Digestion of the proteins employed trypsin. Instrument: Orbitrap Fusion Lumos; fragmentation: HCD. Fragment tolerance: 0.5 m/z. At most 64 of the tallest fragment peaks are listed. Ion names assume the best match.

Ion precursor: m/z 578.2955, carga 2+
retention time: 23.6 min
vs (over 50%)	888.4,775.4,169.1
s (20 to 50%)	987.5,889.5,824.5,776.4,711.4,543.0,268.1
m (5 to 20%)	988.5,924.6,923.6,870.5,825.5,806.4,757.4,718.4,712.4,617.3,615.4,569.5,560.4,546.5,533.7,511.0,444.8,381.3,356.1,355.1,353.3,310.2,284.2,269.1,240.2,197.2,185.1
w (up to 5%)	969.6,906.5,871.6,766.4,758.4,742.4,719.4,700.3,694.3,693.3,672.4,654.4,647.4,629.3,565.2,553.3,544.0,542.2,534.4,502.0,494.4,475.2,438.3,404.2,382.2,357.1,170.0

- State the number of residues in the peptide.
  The peptide is 11 residues long.

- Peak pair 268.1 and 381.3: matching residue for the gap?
  The difference is 113.2, which corresponds to leucine or isoleucine (L/I), residue mass 113.1.

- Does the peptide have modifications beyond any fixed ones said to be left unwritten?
  Yes, it is modified: oxidation on M8.

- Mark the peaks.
  169.1 = b2, 240.2 = a3, 268.1 = b3, 284.2 = y2, 353.3 = a4, 381.3 = b4, 382.2 = b4 13C, 438.3 = b5, 444.8 = y8^2, 494.4 = y9^2, 543.0 = y10^2, 560.4 = y4, 569.5 = parent-H2O^2, 617.3 = y5, 700.3 = y6-H2O, 718.4 = y6, 719.4 = y6 13C, 757.4 = y7-H2O, 775.4 = y7, 776.4 = y7 13C, 870.5 = y8-H2O, 871.6 = y8-H2O 13C, 888.4 = y8, 889.5 = y8 13C, 969.6 = y9-H2O, 987.5 = y9, 988.5 = y9 13C

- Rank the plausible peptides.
  * APVIGTGM[Oxidation]EHK (near certain)

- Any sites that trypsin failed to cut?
  Zero.